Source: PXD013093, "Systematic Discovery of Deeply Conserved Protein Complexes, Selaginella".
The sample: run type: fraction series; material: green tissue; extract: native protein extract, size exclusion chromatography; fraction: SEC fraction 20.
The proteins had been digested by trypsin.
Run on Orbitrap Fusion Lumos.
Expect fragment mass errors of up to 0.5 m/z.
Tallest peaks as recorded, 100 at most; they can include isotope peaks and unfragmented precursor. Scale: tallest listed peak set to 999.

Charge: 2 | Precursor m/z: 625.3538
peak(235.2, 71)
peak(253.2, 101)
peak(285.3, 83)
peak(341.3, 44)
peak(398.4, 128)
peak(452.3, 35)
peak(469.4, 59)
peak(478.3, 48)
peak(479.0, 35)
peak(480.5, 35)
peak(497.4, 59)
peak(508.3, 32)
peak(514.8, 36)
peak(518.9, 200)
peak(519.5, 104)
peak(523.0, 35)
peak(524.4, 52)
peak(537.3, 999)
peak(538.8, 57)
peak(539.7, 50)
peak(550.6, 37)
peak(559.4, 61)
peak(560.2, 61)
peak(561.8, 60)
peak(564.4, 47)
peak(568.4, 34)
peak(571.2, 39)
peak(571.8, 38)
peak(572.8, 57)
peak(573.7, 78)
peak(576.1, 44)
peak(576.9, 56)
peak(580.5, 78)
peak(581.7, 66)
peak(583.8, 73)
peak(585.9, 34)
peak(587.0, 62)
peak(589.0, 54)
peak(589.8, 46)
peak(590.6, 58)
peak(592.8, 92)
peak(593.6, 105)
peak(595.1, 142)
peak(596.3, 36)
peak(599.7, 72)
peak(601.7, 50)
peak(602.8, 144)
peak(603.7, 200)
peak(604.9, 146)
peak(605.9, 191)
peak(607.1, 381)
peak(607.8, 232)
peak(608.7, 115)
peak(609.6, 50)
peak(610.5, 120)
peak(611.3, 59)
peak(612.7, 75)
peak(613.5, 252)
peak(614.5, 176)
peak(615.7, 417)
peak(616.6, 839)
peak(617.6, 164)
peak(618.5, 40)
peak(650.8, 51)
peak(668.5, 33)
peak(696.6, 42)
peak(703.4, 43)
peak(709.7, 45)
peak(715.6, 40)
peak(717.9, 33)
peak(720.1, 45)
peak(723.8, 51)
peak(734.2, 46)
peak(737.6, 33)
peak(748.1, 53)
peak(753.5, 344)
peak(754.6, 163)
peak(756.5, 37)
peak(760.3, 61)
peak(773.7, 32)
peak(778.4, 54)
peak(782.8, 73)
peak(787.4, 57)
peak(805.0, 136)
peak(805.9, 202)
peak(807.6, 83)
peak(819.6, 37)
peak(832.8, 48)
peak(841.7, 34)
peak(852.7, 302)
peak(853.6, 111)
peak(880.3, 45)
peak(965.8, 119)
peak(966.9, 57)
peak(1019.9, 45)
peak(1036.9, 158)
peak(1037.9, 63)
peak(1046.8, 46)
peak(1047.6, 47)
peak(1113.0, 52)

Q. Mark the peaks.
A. prec-H2O++ = 616.6, y7 = 753.5, y8 = 852.7, y7 M+1 = 754.6, y10 = 1036.9, b4 = 398.4, y9 = 965.8, y8 M+1 = 853.6, b3 = 285.3, y10 M+1 = 1037.9, b5 = 497.4, y9 M+1 = 966.9, b10 = 1046.8, y3 = 341.3, y6 = 696.6, b5-NH3 = 480.5, b7 = 668.5

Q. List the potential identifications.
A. NVALVGNLQHGK
Certainty: 99%

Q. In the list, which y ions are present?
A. y3, y6, y7, y8, y9 and y10.

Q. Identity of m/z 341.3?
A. That peak, m/z 341.3, is y3: the last 3 residues (HGK), charge 1+.